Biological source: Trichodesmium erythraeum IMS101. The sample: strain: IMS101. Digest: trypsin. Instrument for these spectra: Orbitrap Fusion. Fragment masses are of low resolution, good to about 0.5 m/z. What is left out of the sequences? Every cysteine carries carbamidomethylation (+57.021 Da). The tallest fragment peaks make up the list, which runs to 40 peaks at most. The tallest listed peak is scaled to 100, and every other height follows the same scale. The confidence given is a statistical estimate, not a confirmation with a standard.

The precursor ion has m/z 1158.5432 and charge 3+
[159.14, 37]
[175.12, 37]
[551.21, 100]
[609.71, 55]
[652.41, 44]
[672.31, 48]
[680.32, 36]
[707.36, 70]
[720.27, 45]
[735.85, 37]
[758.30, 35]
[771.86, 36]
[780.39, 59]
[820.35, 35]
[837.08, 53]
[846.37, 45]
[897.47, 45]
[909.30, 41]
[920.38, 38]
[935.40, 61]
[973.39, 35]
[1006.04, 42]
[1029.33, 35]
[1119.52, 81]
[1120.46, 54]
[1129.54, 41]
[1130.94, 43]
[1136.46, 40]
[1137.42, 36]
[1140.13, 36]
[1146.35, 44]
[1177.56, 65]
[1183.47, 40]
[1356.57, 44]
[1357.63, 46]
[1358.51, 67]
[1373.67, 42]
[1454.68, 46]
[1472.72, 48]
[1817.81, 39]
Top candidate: NTPWAHLDIAGPVWVDTEN(+0.98)GYNNQGATGYGVR
Reliability: 0.35
Other contenders: NTPWAHLDIAGPVWVDTENGYNNQ(+0.98)GATGYGVR, probability 0.10; NTPWAHLDIAGPVWVDTENGYNN(+0.98)QGATGYGVR, probability 0.05; NTPWAHLDIAGPVWVDTENGYN(+0.98)NQGATGYGVR, probability 0.05
Observed mass: 3472.608 Da
Annotated peaks (top candidate):
[159.14, 37] "immonium W"
[175.12, 37] "y1"
[551.21, 100] "y5"
[609.71, 55] "?"
[652.41, 44] "y6"
[672.31, 48] "?"
[680.32, 36] "?"
[707.36, 70] "b6"
[720.27, 45] "?"
[735.85, 37] "?"
[758.30, 35] "?"
[771.86, 36] "?"
[780.39, 59] "y8"
[820.35, 35] "b7"
[837.08, 53] "?"
[846.37, 45] "?"
[897.47, 45] "?"
[909.30, 41] "y17(2+)"
[920.38, 38] "?"
[935.40, 61] "b8"
[973.39, 35] "?"
[1006.04, 42] "?"
[1029.33, 35] "?"
[1119.52, 81] "b10"
[1120.46, 54] "b10 isotope"
[1129.54, 41] "?"
[1130.94, 43] "?"
[1136.46, 40] "y11"
[1137.42, 36] "?"
[1140.13, 36] "?"
[1146.35, 44] "?"
[1177.56, 65] "?"
[1183.47, 40] "?"
[1356.57, 44] "y13"
[1357.63, 46] "y13 isotope"
[1358.51, 67] "?"
[1373.67, 42] "?"
[1454.68, 46] "?"
[1472.72, 48] "?"
[1817.81, 39] "?"